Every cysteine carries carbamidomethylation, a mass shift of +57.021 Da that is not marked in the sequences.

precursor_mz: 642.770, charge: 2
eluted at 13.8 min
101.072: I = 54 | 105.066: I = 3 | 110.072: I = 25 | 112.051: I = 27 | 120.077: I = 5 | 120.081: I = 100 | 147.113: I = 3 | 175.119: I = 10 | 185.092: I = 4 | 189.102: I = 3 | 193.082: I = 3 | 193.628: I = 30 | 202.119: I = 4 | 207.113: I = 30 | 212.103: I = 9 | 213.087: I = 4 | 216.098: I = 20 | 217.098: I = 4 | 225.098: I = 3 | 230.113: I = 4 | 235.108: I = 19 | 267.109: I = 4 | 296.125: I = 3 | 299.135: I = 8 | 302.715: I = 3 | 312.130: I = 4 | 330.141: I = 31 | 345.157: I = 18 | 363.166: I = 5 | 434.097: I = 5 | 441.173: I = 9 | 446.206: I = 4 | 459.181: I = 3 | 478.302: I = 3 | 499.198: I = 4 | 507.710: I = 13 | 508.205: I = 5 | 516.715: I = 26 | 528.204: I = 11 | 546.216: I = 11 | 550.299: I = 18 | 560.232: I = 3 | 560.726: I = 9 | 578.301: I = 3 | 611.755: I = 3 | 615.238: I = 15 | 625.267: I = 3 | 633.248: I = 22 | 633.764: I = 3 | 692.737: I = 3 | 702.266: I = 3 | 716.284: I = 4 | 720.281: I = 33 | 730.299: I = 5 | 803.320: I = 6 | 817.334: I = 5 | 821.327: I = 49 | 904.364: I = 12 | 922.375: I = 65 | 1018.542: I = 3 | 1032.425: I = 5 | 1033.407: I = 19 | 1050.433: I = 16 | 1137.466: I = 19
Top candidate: FSQTTSSSQ(+0.98)HSS
Confidence: secure
Intensity explained: 79%
Organism: Homo sapiens
Measured neutral mass: 1283.525 Da
Interpreted peaks: imm(Q) = 101.072, imm(H) = 110.072, imm(F) = 120.081, y2+ = 193.082, internal QT-CO = 202.119, a2+ = 207.113, internal QT-H2O = 212.103, internal SQ = 216.098, b2-H2O+ = 217.098, internal HS = 225.098, internal QT = 230.113, b2+ = 235.108, internal Q(+0.98)H = 267.109, y3-H2O+ = 312.130, y3+ = 330.141, b3-H2O+ = 345.157, b3+ = 363.166, y4-H2O+ = 441.173, b4-H2O+ = 446.206, y4+ = 459.181, y10-H2O++ = 516.715, y5-H2O+ = 528.204, y5+ = 546.216, y11-H2O++ = 560.232, y11-NH3++ = 560.726, y6-H2O+ = 615.238, y6+ = 633.248, precursor-H2O++ = 633.764, y7-H2O+ = 702.266, y7+ = 720.281, y8-H2O+ = 803.320, y8+ = 821.327, y9-H2O+ = 904.364, y9+ = 922.375, y10-H2O+ = 1032.425, y10-NH3+ = 1033.407, y10+ = 1050.433, y11+ = 1137.466

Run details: Source species: Homo sapiens. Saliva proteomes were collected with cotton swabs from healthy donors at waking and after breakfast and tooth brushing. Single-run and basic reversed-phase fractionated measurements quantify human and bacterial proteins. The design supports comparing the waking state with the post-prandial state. Conditions of this sample: material: saliva; clinical group: healthy; fraction: 5. The experiment used HCD for fragmentation.